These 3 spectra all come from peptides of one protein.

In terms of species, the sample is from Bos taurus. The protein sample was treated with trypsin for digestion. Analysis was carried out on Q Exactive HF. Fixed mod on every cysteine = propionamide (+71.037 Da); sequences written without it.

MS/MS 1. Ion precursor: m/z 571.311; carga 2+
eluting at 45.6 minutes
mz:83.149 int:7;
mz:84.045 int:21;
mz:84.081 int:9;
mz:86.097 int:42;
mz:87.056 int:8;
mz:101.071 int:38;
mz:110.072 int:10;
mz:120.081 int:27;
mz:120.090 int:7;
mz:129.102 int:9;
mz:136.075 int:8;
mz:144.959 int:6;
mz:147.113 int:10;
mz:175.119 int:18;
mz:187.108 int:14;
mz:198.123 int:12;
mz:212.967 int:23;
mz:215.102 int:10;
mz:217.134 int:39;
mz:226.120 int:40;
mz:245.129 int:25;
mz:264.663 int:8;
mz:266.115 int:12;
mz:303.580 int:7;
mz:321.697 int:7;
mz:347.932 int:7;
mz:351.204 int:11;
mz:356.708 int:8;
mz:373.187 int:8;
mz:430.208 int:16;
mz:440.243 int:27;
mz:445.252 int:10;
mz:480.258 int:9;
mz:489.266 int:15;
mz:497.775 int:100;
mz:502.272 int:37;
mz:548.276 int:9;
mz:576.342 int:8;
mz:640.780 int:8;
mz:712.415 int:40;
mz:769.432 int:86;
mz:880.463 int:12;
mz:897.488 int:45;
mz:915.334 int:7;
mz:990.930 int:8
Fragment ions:
  175.12 y1
  445.25 y4
  502.27 y5
  712.42 y7
  356.71 y7^2
  769.43 y8
  897.49 y9
  497.78 y10^2
  245.13 b2
  373.19 b3
  430.21 b4
  880.46 y9-NH3
  489.27 y10-NH3^2
  217.13 a2
  198.12 int. PQ-CO
  226.12 int. PQ
  84.05 Q-NH3 immonium
  86.10 L/I immonium
  87.06 N immonium
  101.07 Q immonium
  120.08 F immonium
Likeliest peptide: FPQGPIGGVNR (confidence 99%)

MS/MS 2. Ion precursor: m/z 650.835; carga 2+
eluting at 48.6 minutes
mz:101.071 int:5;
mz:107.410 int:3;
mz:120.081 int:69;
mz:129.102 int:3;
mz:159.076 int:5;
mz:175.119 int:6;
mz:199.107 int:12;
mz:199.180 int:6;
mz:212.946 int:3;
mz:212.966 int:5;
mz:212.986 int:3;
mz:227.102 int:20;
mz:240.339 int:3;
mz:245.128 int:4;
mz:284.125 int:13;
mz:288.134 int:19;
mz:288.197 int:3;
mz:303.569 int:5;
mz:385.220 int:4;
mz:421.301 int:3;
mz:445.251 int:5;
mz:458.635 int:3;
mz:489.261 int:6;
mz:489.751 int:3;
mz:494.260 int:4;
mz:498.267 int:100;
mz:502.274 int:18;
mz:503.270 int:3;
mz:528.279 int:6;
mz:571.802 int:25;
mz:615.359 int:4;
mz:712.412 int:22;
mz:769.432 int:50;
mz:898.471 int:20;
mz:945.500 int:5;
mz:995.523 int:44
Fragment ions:
  175.12 y1
  445.25 y4
  502.27 y5
  615.36 y6
  712.41 y7
  769.43 y8
  385.22 y8^2
  898.47 y9
  995.52 y10
  498.27 y10^2
  571.80 y11^2
  159.08 b2
  489.75 y10-NH3^2
  288.13 b3-H2O
  199.11 int. PQ(+0.98)-CO
  227.10 int. PQ(+0.98)
  245.13 int. FP
  284.13 int. PQ(+0.98)G
  494.26 int. PQ(+0.98)GPI
  120.08 F immonium
Likeliest peptide: ASFPQ(+0.98)GPIGGVNR (confidence 99%)

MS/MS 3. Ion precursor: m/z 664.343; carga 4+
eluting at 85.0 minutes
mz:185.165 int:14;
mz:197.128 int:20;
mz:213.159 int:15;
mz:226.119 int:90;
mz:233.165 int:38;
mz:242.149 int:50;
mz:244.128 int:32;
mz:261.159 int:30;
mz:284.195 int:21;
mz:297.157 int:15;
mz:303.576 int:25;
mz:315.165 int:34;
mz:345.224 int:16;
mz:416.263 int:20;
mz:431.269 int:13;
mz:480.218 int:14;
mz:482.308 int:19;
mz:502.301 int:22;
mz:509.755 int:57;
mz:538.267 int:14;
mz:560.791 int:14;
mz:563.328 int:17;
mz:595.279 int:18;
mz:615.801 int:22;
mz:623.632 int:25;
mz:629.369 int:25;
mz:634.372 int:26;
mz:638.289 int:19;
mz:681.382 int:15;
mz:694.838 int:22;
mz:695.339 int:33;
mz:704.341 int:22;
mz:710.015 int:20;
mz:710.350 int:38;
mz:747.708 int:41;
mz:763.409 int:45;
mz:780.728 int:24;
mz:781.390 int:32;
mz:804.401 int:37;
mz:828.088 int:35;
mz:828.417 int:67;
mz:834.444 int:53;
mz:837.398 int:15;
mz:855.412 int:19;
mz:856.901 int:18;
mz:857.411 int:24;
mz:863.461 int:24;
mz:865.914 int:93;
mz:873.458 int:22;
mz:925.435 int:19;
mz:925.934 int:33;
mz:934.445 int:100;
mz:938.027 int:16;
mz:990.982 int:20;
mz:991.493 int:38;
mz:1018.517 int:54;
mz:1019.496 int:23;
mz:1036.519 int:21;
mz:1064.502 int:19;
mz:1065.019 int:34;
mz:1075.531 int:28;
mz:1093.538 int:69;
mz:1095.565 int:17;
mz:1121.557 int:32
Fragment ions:
  345.22 y3
  416.26 y4
  563.33 y5
  634.37 y6
  763.41 y7
  834.44 y8
  1036.52 y9
  1093.54 y10
  615.80 y11^2
  694.84 y13^2
  837.40 y16^2
  865.91 y17^2
  934.45 y18^2
  990.98 y19^2
  710.02 y20^3
  747.71 y21^3
  780.73 y22^3
  804.40 y23^3
  828.09 y24^3
  244.13 b3
  315.17 b4
  1018.52 y9-H2O
  1019.50 y9-NH3
  509.76 y9-H2O^2
  1075.53 y10-H2O
  538.27 y10-H2O^2
  856.90 y17-H2O^2
  857.41 y17-NH3^2
  925.44 y18-H2O^2
  925.93 y18-NH3^2
  226.12 b3-H2O
  297.16 b4-H2O
  185.17 int. VI-CO
  213.16 int. VI
  233.17 int. IF-CO
  242.15 int. AAV
  261.16 int. IF
  284.20 int. AVI
  695.34 y13^2 M+1
  710.35 y20^3 M+1
  828.42 y24^3 M+1
Likeliest peptide: ATAAVIFLHGLGDTGHGW(+15.99)AEAFAGIR (confidence 90%)

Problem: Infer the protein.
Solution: Acyl-protein thioesterase 1 (LYPLA1, Q3MHR0).

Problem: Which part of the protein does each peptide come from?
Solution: ATAAVIFLHGLGDTGHGWAEAFAGIR (20-45), ASFPQGPIGGVNR (150-162), FPQGPIGGVNR (152-162).

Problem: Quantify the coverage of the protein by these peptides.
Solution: Coverage: 39 of 230 residues, 17%.